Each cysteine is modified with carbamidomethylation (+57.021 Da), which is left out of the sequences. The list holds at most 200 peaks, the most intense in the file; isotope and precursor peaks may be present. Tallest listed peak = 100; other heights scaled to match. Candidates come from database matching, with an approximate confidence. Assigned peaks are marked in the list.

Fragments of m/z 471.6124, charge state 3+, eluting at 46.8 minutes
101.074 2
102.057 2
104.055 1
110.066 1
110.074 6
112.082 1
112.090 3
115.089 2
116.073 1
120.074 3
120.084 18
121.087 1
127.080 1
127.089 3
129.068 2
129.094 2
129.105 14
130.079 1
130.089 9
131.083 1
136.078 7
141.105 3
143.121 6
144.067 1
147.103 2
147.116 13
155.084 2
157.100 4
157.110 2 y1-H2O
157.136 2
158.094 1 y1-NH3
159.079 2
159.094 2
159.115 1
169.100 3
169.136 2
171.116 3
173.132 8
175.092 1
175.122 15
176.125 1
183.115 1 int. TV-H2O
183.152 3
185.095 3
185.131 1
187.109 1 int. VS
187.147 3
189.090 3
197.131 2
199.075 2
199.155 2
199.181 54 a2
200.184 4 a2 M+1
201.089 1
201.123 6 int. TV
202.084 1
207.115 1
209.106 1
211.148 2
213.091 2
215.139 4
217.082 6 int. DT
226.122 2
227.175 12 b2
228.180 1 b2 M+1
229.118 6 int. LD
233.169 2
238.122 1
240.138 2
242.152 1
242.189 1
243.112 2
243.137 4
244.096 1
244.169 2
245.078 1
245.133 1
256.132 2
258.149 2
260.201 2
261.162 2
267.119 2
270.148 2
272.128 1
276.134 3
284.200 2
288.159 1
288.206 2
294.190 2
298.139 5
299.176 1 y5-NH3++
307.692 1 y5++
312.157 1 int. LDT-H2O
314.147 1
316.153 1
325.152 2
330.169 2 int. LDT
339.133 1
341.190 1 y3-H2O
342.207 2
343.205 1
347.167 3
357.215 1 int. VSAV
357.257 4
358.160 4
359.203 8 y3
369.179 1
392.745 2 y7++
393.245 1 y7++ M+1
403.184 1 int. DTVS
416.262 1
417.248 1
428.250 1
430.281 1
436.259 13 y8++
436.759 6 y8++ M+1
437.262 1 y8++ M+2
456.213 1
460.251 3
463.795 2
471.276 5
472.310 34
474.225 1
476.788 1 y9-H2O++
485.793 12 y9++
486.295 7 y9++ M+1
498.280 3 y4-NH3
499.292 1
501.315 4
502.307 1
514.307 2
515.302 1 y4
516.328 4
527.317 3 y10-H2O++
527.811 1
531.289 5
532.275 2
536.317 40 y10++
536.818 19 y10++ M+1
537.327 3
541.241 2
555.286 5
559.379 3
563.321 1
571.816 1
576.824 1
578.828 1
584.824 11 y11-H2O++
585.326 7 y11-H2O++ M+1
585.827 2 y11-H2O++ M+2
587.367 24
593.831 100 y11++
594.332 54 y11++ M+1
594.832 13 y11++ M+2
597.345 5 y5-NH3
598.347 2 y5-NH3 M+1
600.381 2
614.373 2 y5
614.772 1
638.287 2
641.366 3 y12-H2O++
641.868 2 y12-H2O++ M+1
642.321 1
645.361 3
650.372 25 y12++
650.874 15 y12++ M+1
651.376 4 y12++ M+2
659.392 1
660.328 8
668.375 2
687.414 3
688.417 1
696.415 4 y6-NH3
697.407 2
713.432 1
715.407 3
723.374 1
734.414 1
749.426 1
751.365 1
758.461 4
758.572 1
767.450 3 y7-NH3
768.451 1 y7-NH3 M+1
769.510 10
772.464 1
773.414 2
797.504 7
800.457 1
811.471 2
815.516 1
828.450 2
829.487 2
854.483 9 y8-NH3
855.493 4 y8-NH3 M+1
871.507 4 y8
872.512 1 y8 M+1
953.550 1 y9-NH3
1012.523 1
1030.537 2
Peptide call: LLDTVSAVVRPSR (confidence 99%)
Formula: C61H109N19O19
Calculated monoisotopic mass: 1411.8147 Da
Bonds covered: 9 of 12
From protein: histidine kinase (MXAN_3290, Q1D784)
Protein positions: 512-524
Order not fixed by the main ion series: A7-V8, P11-R13

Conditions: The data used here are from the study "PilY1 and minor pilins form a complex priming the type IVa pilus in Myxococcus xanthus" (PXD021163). Organism of origin: Myxococcus xanthus DK 1622. Protease for the digest: trypsin. The experiment used Q Exactive as its mass spectrometer.